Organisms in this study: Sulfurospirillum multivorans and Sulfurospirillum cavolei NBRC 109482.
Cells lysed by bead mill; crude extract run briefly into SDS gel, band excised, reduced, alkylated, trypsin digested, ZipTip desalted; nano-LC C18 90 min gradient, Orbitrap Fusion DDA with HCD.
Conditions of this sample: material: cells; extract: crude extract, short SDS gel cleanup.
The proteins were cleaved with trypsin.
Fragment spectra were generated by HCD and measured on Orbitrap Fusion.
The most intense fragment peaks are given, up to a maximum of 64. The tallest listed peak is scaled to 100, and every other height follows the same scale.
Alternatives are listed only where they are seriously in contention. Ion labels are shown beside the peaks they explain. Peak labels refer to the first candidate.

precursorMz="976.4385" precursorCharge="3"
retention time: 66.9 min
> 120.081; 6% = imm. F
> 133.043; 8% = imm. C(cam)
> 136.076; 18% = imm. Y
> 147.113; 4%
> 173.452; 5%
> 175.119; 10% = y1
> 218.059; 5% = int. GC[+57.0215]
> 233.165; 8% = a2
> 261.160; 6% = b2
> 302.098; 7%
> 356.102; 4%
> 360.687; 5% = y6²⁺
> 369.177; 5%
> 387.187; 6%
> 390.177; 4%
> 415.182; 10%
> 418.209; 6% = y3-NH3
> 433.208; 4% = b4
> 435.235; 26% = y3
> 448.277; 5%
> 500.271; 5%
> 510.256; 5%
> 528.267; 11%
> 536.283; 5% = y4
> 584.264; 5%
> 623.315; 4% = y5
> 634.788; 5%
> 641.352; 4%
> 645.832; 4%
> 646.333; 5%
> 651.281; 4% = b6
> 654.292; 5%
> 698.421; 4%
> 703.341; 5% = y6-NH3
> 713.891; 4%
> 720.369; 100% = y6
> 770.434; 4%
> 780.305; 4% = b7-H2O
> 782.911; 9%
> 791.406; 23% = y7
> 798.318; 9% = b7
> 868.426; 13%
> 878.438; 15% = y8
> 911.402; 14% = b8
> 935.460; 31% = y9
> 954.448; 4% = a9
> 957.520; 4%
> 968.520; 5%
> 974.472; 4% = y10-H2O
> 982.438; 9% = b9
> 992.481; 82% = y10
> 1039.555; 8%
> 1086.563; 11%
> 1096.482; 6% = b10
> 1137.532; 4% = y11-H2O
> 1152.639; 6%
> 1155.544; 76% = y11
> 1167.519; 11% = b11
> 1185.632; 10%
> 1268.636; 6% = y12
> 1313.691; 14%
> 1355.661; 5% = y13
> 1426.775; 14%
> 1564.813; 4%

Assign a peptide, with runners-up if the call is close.
1. LFGDSMM[+15.9949]IANATGC[+57.0215]SSIYGGSAPSTPYR | fairly high, 95%
2. LFGDSM[+15.9949]MIANATGC[+57.0215]SSIYGGSAPSTPYR | very low, 5%

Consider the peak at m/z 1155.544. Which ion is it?
Ion: y11. m/z: 1155.544. Corresponds to the last 11 residues (YGGSAPSTPYR), charge 1+.

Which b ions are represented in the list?
b2, b4, b6, b7, b8, b9, b10 and b11.